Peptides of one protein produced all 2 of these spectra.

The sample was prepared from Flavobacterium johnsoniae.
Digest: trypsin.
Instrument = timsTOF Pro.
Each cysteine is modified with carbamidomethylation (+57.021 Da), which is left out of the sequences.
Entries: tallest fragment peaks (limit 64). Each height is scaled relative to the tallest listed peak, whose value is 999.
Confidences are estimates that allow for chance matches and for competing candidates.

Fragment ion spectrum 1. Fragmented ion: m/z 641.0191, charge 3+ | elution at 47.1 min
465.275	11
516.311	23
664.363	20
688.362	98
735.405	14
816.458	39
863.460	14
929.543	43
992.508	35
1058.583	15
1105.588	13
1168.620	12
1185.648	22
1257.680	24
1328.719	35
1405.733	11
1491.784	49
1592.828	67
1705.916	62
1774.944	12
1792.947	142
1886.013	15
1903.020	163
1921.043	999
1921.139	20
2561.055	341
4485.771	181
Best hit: KSLTYAAQELKGDELVR
Certainty: almost certain, 99%
Annotation: 516.311 y4; 688.362 y6; 816.458 y7; 929.543 y8; 465.275 y8^2; 1058.583 y9; 1257.680 y11; 1328.719 y12; 1491.784 y13; 1592.828 y14; 1705.916 y15; 1792.947 y16; 664.363 b6; 735.405 b7; 863.460 b8; 992.508 b9; 1105.588 b10; 1405.733 b13; 1774.944 y16-18; 1921.043 parent

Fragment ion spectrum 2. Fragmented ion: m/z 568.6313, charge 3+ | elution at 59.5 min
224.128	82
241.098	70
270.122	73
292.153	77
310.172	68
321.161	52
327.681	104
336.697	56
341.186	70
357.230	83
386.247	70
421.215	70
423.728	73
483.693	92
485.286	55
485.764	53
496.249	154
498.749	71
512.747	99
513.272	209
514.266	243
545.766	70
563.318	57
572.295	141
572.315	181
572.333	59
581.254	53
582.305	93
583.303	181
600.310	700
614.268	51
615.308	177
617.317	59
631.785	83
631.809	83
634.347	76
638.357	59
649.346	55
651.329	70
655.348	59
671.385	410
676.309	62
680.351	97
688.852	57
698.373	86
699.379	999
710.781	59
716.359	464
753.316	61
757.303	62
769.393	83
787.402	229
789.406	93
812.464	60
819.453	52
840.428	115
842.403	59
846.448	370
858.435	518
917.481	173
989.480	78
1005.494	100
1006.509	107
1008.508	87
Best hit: REVQSVFAATTFGYK
Certainty: almost certain, 99%
Annotation: 310.172 y2; 514.266 y4; 615.308 y5; 716.359 y6; 787.402 y7; 858.435 y8; 1005.494 y9; 513.272 b4; 600.310 b5; 699.379 b6; 846.448 b7; 423.728 b7^2; 917.481 b8; 769.393 y7-18; 840.428 y8-18; 421.215 y8-17^2; 651.329 y12-18^2; 496.249 b4-17; 582.305 b5-18; 341.186 b6-18^2; 485.764 b9-18^2; 688.852 b13-18^2; 357.230 a3; 485.286 a4; 572.315 a5; 671.385 a6

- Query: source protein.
  TonB-linked outer membrane protein, SusC/RagA family (SAMN05444388_10228, A0A1M5IBV6).

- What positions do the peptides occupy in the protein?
  KSLTYAAQELKGDELVR (115-131), REVQSVFAATTFGYK (572-586).

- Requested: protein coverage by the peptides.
  Together they cover 32 out of 1010 residues (3%).